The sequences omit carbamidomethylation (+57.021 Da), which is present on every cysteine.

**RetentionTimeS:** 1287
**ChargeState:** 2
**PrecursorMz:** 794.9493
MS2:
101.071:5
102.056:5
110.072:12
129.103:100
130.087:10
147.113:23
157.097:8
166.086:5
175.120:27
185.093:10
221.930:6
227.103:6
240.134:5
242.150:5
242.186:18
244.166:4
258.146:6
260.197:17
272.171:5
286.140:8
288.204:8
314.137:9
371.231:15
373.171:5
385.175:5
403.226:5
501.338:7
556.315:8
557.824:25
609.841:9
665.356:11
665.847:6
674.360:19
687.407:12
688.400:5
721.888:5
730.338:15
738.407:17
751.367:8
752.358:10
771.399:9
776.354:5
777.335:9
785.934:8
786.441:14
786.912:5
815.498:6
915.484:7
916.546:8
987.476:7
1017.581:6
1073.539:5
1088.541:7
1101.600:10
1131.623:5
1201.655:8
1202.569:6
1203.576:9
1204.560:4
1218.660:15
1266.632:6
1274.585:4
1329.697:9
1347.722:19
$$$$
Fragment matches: y(1)-H2O = 129.103; y(1) = 147.113; y(12) = 1347.722; y(12)^2+ = 674.360; b(2) = 242.186; y(13)^2+ = 738.407; y(2) = 260.197; y(11) = 1218.660; b(3) = 371.231; precursor-NH3^2+ = 786.441; y(6) = 687.407; b(12)^2+ = 665.356; y(1)-NH3 = 130.087; y(11)^2+ = 609.841; b(12) = 1329.697; y(8) = 916.546; precursor-H2O^2+ = 785.934; b(11) = 1201.655; y(4) = 501.338; b(10) = 1088.541; y(9) = 1017.581; y(7) = 815.498; int KE = 258.146; y(12)-NH3^2+ = 665.847; int LQ = 242.150; y(10) = 1131.623; int KE-H2O = 240.134; immonium E = 102.056; b(13)^2+ = 721.888; immonium Q = 101.071
Candidates, best first: {"LKESNTTKGELQLK": "99%"}
PTMs: none
Theoretical neutral mass: 1587.8832 Da
Mass error: +0.5 ppm
Explained intensity: 59%
Residues whose order the peaks leave open: G9-E10

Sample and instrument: The origin of the sample is Homo sapiens. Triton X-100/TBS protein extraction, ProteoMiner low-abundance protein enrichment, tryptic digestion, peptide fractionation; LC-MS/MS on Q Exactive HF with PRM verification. Sample conditions: material: liver tissue; method: LC-MS/MS, Q Exactive HF. Proteins were digested with trypsin. Ion dissociation was performed by HCD.